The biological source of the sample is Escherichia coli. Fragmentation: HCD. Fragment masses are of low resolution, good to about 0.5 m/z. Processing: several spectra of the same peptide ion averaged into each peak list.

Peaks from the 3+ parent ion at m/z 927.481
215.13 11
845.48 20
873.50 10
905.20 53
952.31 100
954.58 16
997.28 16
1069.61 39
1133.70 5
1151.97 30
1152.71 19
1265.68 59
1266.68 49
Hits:
1) YDSIVWNPITYYPVPKPSTQVGQK (tentative)
Ion assignments: y23 3+ at 873.50; b15 2+ at 905.20; y17 2+ at 952.31; y9-H2O at 954.58; y10 at 1069.61; y20 2+ at 1151.97; y12 at 1265.68; y12 13C at 1266.68